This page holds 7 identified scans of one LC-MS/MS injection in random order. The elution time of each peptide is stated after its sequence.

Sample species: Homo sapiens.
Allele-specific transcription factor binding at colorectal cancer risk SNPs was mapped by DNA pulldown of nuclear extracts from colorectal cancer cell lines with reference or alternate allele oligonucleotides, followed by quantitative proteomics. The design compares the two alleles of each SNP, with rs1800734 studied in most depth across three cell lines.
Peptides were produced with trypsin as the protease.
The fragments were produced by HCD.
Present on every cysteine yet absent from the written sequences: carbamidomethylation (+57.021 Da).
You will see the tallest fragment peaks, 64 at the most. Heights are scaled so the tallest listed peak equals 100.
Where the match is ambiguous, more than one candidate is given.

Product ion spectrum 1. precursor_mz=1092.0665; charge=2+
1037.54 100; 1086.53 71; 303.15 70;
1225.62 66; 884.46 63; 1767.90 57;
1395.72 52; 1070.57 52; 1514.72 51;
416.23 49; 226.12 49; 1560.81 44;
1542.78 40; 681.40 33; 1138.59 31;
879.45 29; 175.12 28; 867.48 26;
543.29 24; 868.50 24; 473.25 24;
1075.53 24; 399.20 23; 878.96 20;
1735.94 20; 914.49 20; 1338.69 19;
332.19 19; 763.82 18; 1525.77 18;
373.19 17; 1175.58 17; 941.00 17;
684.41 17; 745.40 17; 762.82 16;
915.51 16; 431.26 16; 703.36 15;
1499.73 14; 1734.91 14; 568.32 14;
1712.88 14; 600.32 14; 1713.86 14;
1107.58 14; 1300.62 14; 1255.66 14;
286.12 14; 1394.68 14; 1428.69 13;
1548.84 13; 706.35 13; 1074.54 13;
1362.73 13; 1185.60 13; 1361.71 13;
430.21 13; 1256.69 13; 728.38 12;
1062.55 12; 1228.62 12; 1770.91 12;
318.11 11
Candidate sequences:
- [Carbamyl]-MKLPQFGISTPGSDLHVNAK (confident)
Identified fragments: 332.19 -> y3; 431.26 -> y4; 568.32 -> y5; 681.40 -> y6; 1037.54 -> y10; 1138.59 -> y11; 1225.62 -> y12; 1338.69 -> y13; 1395.72 -> y14; 1542.78 -> y15; 1767.90 -> y17; 884.46 -> y17(2+); 941.00 -> y18(2+); 303.15 -> b2; 416.23 -> b3; 1525.77 -> y15-NH3; 286.12 -> b2-NH3; 399.20 -> b3-NH3; 226.12 -> int PQ; 373.19 -> int PQF; 430.21 -> int PQFG; 543.29 -> int PQFGI
Recorded at 220.6 min

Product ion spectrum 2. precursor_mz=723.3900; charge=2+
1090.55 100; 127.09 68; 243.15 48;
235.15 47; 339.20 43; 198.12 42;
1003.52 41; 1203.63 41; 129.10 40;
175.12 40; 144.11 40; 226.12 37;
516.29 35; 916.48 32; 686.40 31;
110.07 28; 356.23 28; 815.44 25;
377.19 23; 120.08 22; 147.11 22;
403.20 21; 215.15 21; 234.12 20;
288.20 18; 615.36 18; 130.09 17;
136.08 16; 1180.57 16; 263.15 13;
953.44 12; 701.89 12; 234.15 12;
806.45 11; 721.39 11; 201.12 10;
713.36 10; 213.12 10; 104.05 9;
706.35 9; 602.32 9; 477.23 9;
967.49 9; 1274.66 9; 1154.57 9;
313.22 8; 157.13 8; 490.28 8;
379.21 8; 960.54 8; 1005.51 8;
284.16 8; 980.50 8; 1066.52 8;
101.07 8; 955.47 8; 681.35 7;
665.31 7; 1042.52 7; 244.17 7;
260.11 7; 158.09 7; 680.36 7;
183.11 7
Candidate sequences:
- [Carbamyl]-KAISSTEAVLNNR (confident)
Identified fragments: 175.12 -> y1; 403.20 -> y3; 516.29 -> y4; 615.36 -> y5; 686.40 -> y6; 815.44 -> y7; 916.48 -> y8; 1003.52 -> y9; 1090.55 -> y10; 1203.63 -> y11; 602.32 -> y11(2+); 1274.66 -> y12; 243.15 -> b2; 356.23 -> b3; 158.09 -> y1-NH3; 226.12 -> b2-NH3; 339.20 -> b3-NH3; 144.11 -> a1; 215.15 -> a2; 183.11 -> int IS-H2O; 201.12 -> int IS
Recorded at 86.8 min

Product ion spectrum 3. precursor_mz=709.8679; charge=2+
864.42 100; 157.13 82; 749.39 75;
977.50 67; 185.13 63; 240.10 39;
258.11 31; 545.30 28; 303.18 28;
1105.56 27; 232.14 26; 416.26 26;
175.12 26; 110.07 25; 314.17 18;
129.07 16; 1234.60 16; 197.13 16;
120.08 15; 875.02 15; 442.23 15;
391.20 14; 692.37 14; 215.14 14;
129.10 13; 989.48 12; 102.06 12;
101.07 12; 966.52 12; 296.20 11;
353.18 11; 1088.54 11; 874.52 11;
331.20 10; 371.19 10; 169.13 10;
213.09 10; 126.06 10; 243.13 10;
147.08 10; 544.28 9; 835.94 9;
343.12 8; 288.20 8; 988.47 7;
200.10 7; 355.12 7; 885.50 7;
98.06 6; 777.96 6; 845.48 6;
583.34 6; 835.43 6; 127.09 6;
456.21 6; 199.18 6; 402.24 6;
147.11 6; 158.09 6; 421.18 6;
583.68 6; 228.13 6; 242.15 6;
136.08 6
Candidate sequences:
- ALEQLN[Deamidated]GFELAGR (confident)
Identified fragments: 175.12 -> y1; 232.14 -> y2; 303.18 -> y3; 416.26 -> y4; 545.30 -> y5; 692.37 -> y6; 749.39 -> y7; 864.42 -> y8; 977.50 -> y9; 1105.56 -> y10; 1234.60 -> y11; 185.13 -> b2; 314.17 -> b3; 442.23 -> b4; 158.09 -> y1-NH3; 1088.54 -> y10-NH3; 544.28 -> y10-H2O(2+); 157.13 -> a2; 129.07 -> int AG; 215.14 -> int LE-CO; 240.10 -> int EQ-H2O; 242.15 -> int QL; 243.13 -> int LE; 258.11 -> int EQ; 353.18 -> int LEQ-H2O; 371.19 -> int LEQ; 101.07 -> immonium Q; 102.06 -> immonium E; 120.08 -> immonium F
Recorded at 199.1 min

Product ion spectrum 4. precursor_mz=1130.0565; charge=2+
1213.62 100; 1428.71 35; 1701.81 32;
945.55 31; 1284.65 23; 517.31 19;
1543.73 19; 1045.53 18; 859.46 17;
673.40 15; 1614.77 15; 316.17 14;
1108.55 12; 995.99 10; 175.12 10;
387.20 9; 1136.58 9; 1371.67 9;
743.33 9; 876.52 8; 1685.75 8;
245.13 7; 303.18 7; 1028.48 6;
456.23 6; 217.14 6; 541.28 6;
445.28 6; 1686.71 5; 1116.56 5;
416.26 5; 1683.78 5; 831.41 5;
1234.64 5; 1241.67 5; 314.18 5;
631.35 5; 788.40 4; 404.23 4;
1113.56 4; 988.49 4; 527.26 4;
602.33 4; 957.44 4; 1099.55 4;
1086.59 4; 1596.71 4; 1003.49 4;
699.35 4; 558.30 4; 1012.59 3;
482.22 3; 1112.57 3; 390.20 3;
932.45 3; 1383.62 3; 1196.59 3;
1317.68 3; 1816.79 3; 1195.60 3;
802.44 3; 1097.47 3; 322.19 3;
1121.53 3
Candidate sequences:
- MLAAK[Carbamyl]SADGSAPAGEGEGVTLQR (confident)
Identified fragments: 175.12 -> y1; 303.18 -> y2; 416.26 -> y3; 517.31 -> y4; 673.40 -> y6; 802.44 -> y7; 859.46 -> y8; 1045.53 -> y10; 1116.56 -> y11; 1213.62 -> y12; 1284.65 -> y13; 1371.67 -> y14; 1428.71 -> y15; 1543.73 -> y16; 1614.77 -> y17; 1701.81 -> y18; 245.13 -> b2; 316.17 -> b3; 387.20 -> b4; 558.30 -> b5; 831.41 -> b8; 1195.60 -> y12-H2O; 1683.78 -> y18-H2O; 541.28 -> b5-NH3; 699.35 -> b7-NH3; 957.44 -> b10-H2O; 1028.48 -> b11-H2O; 1383.62 -> b15-NH3; 217.14 -> a2; 1121.53 -> p-NH3(2+); 314.18 -> int AAK[Carbamyl]; 1196.59 -> y12-H2O M+1
Recorded at 131.8 min

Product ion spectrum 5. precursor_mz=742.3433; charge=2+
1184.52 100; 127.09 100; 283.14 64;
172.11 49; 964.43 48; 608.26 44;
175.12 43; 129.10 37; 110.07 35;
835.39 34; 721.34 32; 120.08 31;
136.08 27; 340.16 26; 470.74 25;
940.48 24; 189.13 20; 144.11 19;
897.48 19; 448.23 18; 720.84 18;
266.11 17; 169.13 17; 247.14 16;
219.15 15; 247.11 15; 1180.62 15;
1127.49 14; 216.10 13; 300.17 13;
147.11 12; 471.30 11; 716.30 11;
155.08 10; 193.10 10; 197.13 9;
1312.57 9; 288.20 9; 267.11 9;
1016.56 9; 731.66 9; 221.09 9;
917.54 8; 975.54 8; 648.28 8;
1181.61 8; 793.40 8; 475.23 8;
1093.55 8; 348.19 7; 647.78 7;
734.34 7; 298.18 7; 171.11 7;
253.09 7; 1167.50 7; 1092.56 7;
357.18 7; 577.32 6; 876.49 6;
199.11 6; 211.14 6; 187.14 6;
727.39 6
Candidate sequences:
- [Carbamyl]-KQGYENLCCLR (confident)
Identified fragments: 175.12 -> y1; 288.20 -> y2; 448.23 -> y3; 608.26 -> y4; 721.34 -> y5; 835.39 -> y6; 964.43 -> y7; 1127.49 -> y8; 1184.52 -> y9; 1312.57 -> y10; 172.11 -> b1; 300.17 -> b2; 357.18 -> b3; 1167.50 -> y9-NH3; 647.78 -> y10-H2O(2+); 648.28 -> y10-NH3(2+); 283.14 -> b2-NH3; 340.16 -> b3-NH3; 144.11 -> a1; 193.10 -> int GY-CO; 221.09 -> int GY; 136.08 -> immonium Y
Recorded at 100.2 min

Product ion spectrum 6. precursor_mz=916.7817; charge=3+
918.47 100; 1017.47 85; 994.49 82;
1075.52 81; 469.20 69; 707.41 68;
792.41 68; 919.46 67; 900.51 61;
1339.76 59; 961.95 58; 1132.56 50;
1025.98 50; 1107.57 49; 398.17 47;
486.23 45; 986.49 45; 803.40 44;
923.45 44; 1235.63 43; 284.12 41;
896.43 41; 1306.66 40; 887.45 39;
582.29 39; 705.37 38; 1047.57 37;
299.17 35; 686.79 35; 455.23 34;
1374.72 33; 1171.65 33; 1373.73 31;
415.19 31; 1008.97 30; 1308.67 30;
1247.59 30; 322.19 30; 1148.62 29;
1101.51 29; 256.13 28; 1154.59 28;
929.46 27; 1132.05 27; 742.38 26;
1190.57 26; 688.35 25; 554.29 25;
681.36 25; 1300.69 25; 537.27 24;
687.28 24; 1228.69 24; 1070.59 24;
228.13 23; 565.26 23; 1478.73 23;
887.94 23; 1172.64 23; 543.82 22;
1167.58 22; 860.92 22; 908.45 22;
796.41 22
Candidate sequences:
- [Carbamyl]-KENALVQMADGNQAQLAMSHLNGHK (confident)
Identified fragments: 455.23 -> y4; 705.37 -> y6; 792.41 -> y7; 923.45 -> y8; 994.49 -> y9; 1107.57 -> y10; 554.29 -> y10(2+); 1235.63 -> y11; 1306.66 -> y12; 803.40 -> y15(2+); 860.92 -> y16(2+); 896.43 -> y17(2+); 961.95 -> y18(2+); 1025.98 -> y19(2+); 1075.52 -> y20(2+); 1132.05 -> y21(2+); 1167.58 -> y22(2+); 415.19 -> b3; 486.23 -> b4; 688.35 -> y6-NH3; 1017.47 -> y19-NH3(2+); 284.12 -> b2-NH3; 398.17 -> b3-NH3; 469.20 -> b4-NH3; 582.29 -> b5-NH3; 681.36 -> b6-NH3; 228.13 -> int VQ; 299.17 -> int NAL; 1132.56 -> y21(2+) M+1
Recorded at 191.5 min

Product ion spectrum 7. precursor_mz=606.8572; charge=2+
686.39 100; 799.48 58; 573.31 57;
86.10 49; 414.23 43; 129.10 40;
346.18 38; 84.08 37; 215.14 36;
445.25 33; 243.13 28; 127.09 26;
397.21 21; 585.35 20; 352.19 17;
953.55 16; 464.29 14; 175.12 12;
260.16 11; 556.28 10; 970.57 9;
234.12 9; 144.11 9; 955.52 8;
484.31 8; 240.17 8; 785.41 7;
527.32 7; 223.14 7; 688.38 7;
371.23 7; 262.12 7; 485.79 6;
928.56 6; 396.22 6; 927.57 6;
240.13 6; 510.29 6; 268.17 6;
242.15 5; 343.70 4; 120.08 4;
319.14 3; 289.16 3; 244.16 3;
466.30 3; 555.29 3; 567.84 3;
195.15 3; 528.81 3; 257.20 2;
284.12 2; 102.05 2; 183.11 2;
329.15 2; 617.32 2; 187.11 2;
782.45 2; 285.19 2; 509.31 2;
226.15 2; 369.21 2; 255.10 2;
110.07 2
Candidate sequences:
- [Carbamyl]-LEKIIQVGNR (confident)
Identified fragments: 175.12 -> y1; 289.16 -> y2; 346.18 -> y3; 445.25 -> y4; 573.31 -> y5; 686.39 -> y6; 343.70 -> y6(2+); 799.48 -> y7; 927.57 -> y8; 464.29 -> y8(2+); 528.81 -> y9(2+); 414.23 -> b3; 527.32 -> b4; 556.28 -> y5-NH3; 782.45 -> y7-NH3; 396.22 -> b3-H2O; 397.21 -> b3-NH3; 509.31 -> b4-H2O; 510.29 -> b4-NH3; 129.10 -> a1; 242.15 -> int IQ; 371.23 -> int EKI; 484.31 -> int EKII; 84.08 -> immonium K-NH3; 86.10 -> immonium L/I; 102.05 -> immonium E
Recorded at 108.5 min